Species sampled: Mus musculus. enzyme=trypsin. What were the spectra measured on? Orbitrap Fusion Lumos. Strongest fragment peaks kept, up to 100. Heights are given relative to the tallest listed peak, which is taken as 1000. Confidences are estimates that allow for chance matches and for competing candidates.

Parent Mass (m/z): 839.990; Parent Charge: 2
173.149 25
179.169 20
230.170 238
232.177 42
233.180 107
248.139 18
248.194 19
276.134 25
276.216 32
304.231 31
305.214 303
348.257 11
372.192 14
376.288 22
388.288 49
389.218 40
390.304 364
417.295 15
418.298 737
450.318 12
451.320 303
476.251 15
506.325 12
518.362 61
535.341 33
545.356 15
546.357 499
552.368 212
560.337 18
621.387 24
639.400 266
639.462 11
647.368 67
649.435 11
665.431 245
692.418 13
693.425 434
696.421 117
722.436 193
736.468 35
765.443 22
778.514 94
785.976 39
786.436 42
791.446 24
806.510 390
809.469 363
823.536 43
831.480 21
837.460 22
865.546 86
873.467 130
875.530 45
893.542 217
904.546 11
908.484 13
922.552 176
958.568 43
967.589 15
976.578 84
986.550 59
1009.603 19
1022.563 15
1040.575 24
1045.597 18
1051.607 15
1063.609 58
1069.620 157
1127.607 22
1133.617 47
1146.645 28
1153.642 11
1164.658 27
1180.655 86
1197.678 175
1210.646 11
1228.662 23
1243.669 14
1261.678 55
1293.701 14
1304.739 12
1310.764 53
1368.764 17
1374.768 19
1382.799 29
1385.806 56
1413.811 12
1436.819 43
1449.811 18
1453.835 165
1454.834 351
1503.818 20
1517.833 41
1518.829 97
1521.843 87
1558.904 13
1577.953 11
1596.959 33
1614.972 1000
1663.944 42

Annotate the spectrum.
{"451.320": "y1", "552.368": "y2", "639.400": "y3", "786.436": "y4", "873.467": "y5", "986.550": "y6", "1133.617": "y7", "1261.678": "y8", "418.298": "b1", "546.357": "b2", "693.425": "b3", "806.510": "b4", "893.542": "b5", "1040.575": "b6", "1127.607": "b7", "1228.662": "b8", "535.341": "y2-NH3", "621.387": "y3-H2O", "722.436": "y4-CH4SO", "809.469": "y5-CH4SO", "922.552": "y6-CH4SO", "1069.620": "y7-CH4SO", "1197.678": "y8-CH4SO", "1243.669": "y8-H2O", "875.530": "b5-H2O", "976.578": "b6-CH4SO", "1022.563": "b6-H2O", "1063.609": "b7-CH4SO", "1164.658": "b8-CH4SO", "1210.646": "b8-H2O", "390.304": "a1", "518.362": "a2", "665.431": "a3", "778.514": "a4", "865.546": "a5", "831.480": "p-NH3^2", "248.139": "int(QF-CO)", "276.134": "int(QF)", "389.218": "int(QFL)", "476.251": "int(QFLS)", "305.214": "tag ion"}

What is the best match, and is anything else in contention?
(+304.21)-IQFLSM(+15.99)STK(+304.21) - 99%

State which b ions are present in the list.
b1, b2, b3, b4, b5, b6, b7 and b8.

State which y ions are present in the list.
y1, y2, y3, y4, y5, y6, y7 and y8.

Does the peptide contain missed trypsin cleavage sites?
None present.